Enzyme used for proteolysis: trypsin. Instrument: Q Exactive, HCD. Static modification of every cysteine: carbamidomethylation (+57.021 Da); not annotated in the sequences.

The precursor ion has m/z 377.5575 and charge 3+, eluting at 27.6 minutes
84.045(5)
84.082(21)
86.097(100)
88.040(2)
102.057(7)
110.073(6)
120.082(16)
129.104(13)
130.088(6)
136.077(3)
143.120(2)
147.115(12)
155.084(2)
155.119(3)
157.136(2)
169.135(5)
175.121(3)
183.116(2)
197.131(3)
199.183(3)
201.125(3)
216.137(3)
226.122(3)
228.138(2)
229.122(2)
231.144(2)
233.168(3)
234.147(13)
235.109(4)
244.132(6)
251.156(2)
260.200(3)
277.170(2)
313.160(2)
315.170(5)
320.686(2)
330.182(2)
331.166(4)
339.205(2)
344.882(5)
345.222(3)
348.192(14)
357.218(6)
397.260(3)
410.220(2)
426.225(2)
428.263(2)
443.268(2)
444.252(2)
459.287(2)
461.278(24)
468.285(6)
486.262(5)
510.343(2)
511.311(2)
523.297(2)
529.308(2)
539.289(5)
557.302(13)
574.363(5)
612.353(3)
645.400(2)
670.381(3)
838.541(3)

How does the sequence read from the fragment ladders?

Neutral mass 1129.651 Da (precursor m/z 377.5575, 3+).

For the y series, read from the C-terminus and start from water plus a proton (19.018):
y1 147.115: +128.097 = K
y2 234.147: +87.032 = S
y3 348.192: +114.045 = N
y4 461.278: +113.086 = L/I
y5 574.363: +113.085 = L/I
y6 645.400: +71.037 = A
Between the last y ion and the whole peptide (MH+): 485.26 = a stretch that the mass alone does not identify

The b ions, taken from the N-terminus, build up from a proton (1.007):
b2 244.132: +243.125 = a gap that fits D + K, or R + S (order open)
b3 357.218: +113.086 = L/I
b4 486.262: +129.044 = E
b5 557.302: +71.040 = A
b6 670.381: +113.079 = L/I

Reading, N- to C-terminus: (243.125 Da)LEALLNSK (unresolved stretches are given as masses). L = Leu or Ile.

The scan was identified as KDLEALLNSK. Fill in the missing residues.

243.125: KD, 243.122 by calculation
Its calculated mass is 1129.634 Da, and the precursor gives 1129.651.

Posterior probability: 99%
Fragment annotation: 147.115 = y1; 234.147 = y2; 348.192 = y3; 461.278 = y4; 231.144 = y4++; 574.363 = y5; 645.400 = y6; 244.132 = b2; 357.218 = b3; 486.262 = b4; 557.302 = b5; 670.381 = b6; 129.104 = y1-H2O; 130.088 = y1-NH3; 330.182 = y3-H2O; 331.166 = y3-NH3; 443.268 = y4-H2O; 444.252 = y4-NH3; 226.122 = b2-H2O; 339.205 = b3-H2O; 539.289 = b5-H2O; 216.137 = a2; 529.308 = a5; 201.125 = DL-CO internal; 228.138 = LN internal; 229.122 = DL internal; 315.170 = LNS internal; 84.045 = imm(E-H2O); 84.082 = imm(K-NH3); 86.097 = imm(L/I); 88.040 = imm(D); 102.057 = imm(E)